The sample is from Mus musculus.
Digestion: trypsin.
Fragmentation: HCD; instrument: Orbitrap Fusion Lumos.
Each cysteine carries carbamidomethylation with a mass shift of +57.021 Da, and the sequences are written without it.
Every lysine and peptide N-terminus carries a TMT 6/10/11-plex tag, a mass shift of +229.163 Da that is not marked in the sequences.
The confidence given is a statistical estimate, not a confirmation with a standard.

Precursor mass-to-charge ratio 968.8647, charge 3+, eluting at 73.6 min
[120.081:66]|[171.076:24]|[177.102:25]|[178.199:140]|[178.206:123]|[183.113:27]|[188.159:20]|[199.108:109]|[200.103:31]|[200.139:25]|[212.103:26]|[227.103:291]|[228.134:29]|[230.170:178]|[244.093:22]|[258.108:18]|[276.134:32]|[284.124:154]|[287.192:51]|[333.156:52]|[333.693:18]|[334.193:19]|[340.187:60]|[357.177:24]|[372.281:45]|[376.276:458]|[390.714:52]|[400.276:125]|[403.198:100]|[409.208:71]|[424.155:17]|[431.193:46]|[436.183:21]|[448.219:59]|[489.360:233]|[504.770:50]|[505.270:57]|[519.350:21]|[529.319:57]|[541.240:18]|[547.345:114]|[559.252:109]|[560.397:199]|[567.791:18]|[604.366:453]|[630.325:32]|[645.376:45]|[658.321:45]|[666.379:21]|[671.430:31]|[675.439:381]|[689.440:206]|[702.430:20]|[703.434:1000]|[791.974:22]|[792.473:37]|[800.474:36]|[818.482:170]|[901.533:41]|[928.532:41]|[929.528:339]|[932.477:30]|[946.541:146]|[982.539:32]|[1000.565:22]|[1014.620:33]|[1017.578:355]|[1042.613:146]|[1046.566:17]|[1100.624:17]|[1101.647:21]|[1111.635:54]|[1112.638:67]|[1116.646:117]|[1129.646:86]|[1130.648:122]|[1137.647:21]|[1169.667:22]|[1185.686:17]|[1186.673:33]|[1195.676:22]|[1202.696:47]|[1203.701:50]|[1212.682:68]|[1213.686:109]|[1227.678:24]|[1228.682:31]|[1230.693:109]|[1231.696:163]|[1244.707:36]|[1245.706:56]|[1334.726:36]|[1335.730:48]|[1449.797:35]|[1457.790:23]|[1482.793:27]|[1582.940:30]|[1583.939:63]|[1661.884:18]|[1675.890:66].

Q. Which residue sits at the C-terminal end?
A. It is lysine (K).

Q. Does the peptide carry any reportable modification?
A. None to report.

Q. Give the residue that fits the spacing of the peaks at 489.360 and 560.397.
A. Between the peaks lies a gap of 71.037, matching alanine (A), for which the residue mass is 71.037.

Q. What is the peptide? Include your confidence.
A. GLFGVPELSTPEGFQVAQEEALK (firm, 99%)

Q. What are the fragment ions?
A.
376.28: y1
489.36: y2
560.40: y3
689.44: y4
818.48: y5
946.54: y6
1017.58: y7
1116.65: y8
1244.71: y9
287.19: b1
400.28: b2
547.35: b3
604.37: b4
703.43: b5
929.53: b7
1042.61: b8
1129.65: b9
1230.69: b10
671.43: y4-H2O
928.53: y6-H2O
1227.68: y9-NH3
1111.64: b9-H2O
1212.68: b10-H2O
372.28: a2
519.35: a3
675.44: a5
901.53: a7
1014.62: a8
1101.65: a9
1202.70: a10
199.11: int. TP
200.10: int. AQ
200.14: int. QV-CO
227.10: int. PE
228.13: int. QV
258.11: int. QE
276.13: int. FQ
284.12: int. PEG
333.16: int. GFQ
340.19: int. PEL
431.19: int. PEGF
559.25: int. PEGFQ
658.32: int. PEGFQV
120.08: Imm-F
230.17: tag ion
1112.64: b9-H2O+i
1203.70: a10+i
1228.68: y9-NH3+i
1231.70: b10+i

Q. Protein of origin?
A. Mitochondrial intermediate peptidase (Mipep, A6H611), residues 62 to 84.

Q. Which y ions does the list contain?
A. y1, y2, y3, y4, y5, y6, y7, y8 and y9.

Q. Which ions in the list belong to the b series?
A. b1, b2, b3, b4, b5, b7, b8, b9 and b10.